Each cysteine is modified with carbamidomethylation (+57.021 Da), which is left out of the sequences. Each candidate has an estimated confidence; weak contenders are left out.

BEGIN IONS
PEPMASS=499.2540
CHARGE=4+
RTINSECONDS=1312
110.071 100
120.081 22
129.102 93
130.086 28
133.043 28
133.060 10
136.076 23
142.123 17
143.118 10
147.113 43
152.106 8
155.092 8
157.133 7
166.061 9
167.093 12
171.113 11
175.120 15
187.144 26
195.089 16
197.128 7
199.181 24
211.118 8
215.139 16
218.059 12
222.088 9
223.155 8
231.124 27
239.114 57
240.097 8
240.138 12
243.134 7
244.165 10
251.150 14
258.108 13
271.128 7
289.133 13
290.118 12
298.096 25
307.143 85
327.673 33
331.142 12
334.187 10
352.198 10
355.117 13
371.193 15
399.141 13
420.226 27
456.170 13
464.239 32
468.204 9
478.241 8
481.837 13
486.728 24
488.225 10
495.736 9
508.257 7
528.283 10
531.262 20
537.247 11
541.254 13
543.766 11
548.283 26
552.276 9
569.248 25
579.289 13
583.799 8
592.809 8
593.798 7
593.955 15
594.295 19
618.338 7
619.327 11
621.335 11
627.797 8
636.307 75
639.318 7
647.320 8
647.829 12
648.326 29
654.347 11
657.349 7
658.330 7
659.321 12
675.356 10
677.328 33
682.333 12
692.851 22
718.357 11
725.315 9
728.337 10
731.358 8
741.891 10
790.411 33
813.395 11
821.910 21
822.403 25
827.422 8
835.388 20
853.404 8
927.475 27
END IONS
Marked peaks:
147.113	y1 +K
307.143	y2 +C
420.226	y3 +L
548.283	y4 +Q
677.328	y5 +E
790.411	y6 +L
927.475	y7 +H
464.239	y7^2
528.283	y8^2 +K
592.809	y9^2 +E
741.891	y12^2 +GLQ
821.910	y13^2 +C
593.955	y14^3 +H
215.139	b2 +LT
352.198	b3 +H
569.248	b5 +CG
682.333	b6 +L
129.102	y1-H2O
130.086	y1-NH3
289.133	y2-H2O
290.118	y2-NH3
531.262	y4-NH3
659.321	y5-H2O
583.799	y9-H2O^2
647.829	y10-H2O^2
648.326	y10-NH3^2
813.395	y13-NH3^2
197.128	b2-H2O
334.187	b3-H2O
593.798	b10-H2O^2
187.144	a2
541.254	a5
143.118	GL-CO internal
171.113	GL internal
211.118	TH-CO internal
218.059	CG internal
223.155	HL-CO internal
239.114	TH internal
240.097	QE-H2O internal
243.134	LE internal
251.150	HL internal
258.108	QE internal
298.096	HC internal
331.142	CGL internal
355.117	HCG internal
371.193	LQE internal
468.204	HCGL internal
110.071	Imm-H
133.043	Imm-C(cam)
594.295	y14^3 iso1
Best candidate: LTHCGLQEKHLEQLCK
Certainty: secure, 99%
Mods: only the fixed ones
Observed mass: 1992.987 Da

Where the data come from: The sample: run type: standard. Tandem mass spectra were obtained by HCD. Sample: chemically synthesised peptides.